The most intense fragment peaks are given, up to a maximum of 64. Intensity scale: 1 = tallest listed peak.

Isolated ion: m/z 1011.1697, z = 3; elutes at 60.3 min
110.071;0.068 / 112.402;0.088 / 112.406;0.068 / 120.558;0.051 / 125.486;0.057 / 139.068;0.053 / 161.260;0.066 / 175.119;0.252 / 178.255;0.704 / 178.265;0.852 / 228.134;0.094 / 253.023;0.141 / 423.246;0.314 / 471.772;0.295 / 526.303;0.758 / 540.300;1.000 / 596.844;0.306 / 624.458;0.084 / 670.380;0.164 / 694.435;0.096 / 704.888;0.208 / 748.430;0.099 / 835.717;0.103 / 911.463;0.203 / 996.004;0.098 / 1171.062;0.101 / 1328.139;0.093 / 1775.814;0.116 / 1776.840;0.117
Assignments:
110.071	H immonium
175.119	y1
423.246	b5++
471.772	b6++
540.300	b7++
596.844	b8++
670.380	b9++
704.888	b10-H2O++
748.430	b4
Best candidate: [TMTpro]-RSEAPPHIFSISDNAYQYM[Oxidation]LTDR
ID confidence: 90%
Molecular formula: C127[13C]7H204N34[15N]2O42S; Calculated mass: 3030.4830 Da; Error: +1.4 ppm; Measured neutral mass: 3030.487 Da

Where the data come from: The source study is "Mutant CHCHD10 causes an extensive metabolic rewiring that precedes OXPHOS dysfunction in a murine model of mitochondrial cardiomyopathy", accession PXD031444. Taxon: Mus musculus. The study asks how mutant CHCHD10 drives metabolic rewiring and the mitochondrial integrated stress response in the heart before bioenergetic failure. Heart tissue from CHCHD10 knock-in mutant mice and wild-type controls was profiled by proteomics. Sample conditions: material: heart. Digest: trypsin. The mass spectrometer used was Orbitrap Fusion Lumos, with HCD as the fragmentation method.